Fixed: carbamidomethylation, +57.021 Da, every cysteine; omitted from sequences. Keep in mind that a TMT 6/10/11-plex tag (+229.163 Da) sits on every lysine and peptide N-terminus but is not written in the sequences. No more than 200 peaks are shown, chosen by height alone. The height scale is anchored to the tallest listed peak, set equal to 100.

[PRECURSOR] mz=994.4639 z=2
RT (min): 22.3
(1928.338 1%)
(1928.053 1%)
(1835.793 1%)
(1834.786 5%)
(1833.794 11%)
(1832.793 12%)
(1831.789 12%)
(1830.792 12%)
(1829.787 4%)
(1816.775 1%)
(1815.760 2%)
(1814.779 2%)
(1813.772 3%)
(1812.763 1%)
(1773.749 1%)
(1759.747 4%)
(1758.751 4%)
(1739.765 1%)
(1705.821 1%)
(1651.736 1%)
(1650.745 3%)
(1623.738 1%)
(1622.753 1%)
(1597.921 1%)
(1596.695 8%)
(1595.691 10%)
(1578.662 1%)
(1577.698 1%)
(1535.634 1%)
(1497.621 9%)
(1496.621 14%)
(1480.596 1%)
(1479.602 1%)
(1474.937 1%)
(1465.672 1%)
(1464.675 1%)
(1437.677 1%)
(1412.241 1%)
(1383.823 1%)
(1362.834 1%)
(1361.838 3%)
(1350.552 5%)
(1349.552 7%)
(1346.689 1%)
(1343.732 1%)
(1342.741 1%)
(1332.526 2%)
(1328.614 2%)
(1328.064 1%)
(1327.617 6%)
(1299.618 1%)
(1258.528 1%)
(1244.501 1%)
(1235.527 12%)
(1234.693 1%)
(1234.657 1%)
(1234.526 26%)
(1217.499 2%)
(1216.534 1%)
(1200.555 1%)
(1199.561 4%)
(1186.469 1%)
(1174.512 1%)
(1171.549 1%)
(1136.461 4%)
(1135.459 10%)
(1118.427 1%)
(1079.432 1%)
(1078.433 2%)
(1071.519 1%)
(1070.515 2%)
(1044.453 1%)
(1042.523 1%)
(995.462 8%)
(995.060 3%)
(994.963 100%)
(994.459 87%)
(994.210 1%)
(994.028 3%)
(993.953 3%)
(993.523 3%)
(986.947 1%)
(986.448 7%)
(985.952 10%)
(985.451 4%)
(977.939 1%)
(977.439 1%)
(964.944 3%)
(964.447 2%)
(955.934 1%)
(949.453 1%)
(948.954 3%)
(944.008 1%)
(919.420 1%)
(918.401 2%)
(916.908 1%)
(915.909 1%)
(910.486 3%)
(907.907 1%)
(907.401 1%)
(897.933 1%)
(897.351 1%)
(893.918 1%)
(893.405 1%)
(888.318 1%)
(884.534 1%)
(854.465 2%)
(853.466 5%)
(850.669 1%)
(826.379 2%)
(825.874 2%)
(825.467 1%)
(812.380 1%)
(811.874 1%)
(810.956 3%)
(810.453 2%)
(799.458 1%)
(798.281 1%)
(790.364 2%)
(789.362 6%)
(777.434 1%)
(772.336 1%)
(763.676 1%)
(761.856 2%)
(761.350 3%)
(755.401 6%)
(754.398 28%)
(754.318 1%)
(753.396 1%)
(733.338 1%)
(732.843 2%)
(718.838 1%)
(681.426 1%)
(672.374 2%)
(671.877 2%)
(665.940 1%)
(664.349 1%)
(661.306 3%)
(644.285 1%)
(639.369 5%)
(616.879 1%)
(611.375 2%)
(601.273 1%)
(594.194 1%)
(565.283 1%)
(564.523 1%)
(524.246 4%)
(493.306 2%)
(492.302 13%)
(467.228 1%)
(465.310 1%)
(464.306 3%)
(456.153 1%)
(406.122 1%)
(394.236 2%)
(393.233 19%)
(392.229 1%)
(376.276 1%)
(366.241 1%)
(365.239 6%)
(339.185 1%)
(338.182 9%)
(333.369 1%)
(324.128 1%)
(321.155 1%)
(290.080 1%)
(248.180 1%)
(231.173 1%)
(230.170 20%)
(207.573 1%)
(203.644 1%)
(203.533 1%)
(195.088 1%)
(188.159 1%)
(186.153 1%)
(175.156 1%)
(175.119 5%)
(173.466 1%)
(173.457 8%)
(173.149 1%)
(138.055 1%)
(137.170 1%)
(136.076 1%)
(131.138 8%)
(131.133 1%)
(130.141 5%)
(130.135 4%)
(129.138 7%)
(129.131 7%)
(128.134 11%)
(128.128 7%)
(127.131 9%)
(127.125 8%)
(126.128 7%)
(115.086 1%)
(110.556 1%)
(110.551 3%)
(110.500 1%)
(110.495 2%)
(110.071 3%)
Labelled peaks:
* 175.119 = y_1 +R
* 338.182 = y_2 +Y
* 467.228 = y_3 +E
* 524.246 = y_4 +G
* 661.306 = y_5 +H
* 789.362 = y_6 +Q
* 918.401 = y_7 +E
* 1078.433 = y_8 +C
* 1135.459 = y_9 +G
* 1234.526 = y_10 +V
* 1349.552 = y_11 +D
* 1496.621 = y_12 +F
* 1595.691 = y_13 +V
* 393.233 = b_1 +Y
* 492.302 = b_2 +V
* 639.369 = b_3 +F
* 754.398 = b_4 +D
* 853.466 = b_5 +V
* 910.486 = b_6 +G
* 1070.515 = b_7 +C
* 1199.561 = b_8 +E
* 1327.617 = b_9 +Q
* 1464.675 = b_10 +H
* 732.843 = b_10^2+
* 761.350 = b_11^2+ +G
* 1650.745 = b_12 +E
* 825.874 = b_12^2+
* 907.401 = b_13^2+ +Y
* 321.155 = y_2-NH3
* 644.285 = y_5-NH3
* 772.336 = y_6-NH3
* 1118.427 = y_9-NH3
* 1217.499 = y_10-NH3
* 1332.526 = y_11-NH3
* 1479.602 = y_12-NH3
* 1578.662 = y_13-NH3
* 365.239 = a_1
* 464.306 = a_2
* 611.375 = a_3
* 825.467 = a_5
* 1042.523 = a_7
* 1299.618 = a_9
* 1622.753 = a_12
* 985.451 = precursor-H2O^2+
* 985.952 = precursor-NH3^2+
* 994.459 = precursor^2+
* 195.088 = internal-HG
* 290.080 = internal-CE
* 324.128 = internal-HGE
* 110.071 = imm H
* 136.076 = imm Y
* 230.170 = whole tag
* 126.128 = tag reporter
* 127.125 = tag reporter
* 127.131 = tag reporter
* 128.128 = tag reporter
* 128.134 = tag reporter
* 129.131 = tag reporter
* 129.138 = tag reporter
* 130.135 = tag reporter
* 130.141 = tag reporter
* 131.133 = tag reporter
* 131.138 = tag reporter
* 231.173 = whole tag iso1
* 339.185 = y_2 iso1
* 366.241 = a_1 iso1
* 394.236 = b_1 iso1
* 465.310 = a_2 iso1
* 493.306 = b_2 iso1
* 733.338 = b_10^2+ iso1
* 755.401 = b_4 iso1
* 761.856 = b_11^2+ iso1
* 790.364 = y_6 iso1
* 826.379 = b_12^2+ iso1
* 854.465 = b_5 iso1
* 907.907 = b_13^2+ iso1
* 986.448 = precursor-NH3^2+ iso1
* 986.947 = precursor-NH3^2+ iso2
* 994.963 = precursor^2+ iso1
* 995.462 = precursor^2+ iso2
* 1071.519 = b_7 iso1
* 1079.432 = y_8 iso1
* 1136.461 = y_9 iso1
* 1200.555 = b_8 iso1
* 1235.527 = y_10 iso1
* 1328.614 = b_9 iso1
* 1350.552 = y_11 iso1
* 1465.672 = b_10 iso1
* 1480.596 = y_12-NH3 iso1
* 1497.621 = y_12 iso1
* 1596.695 = y_13 iso1
* 1651.736 = b_12 iso1
Call: YVFDVGCEQHGEYR - high
Molecular formula: C85[13C]4H127N22[15N]O27S; Calculated monoisotopic mass: 1986.9097 Da; Mass error: +1.8 ppm; Share of listed intensity explained: 77%; Bonds covered: 13 of 13; Source protein: Radial spoke head 1 homolog (RSPH1, Q8WYR4); Organism: Homo sapiens; Precursor neutral mass: 1986.913 Da; Stretches of unproven order: none

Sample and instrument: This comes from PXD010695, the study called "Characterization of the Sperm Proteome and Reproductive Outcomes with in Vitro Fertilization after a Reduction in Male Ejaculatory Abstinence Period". Species sampled: Homo sapiens. Sperm proteins digested with trypsin; label-free LC-MS/MS proteomics and analysis of lysine modifications (trimethyl, butyryl, propionyl, malonyl). The digest was prepared with trypsin. Spectra were recorded on Orbitrap Fusion using HCD fragmentation.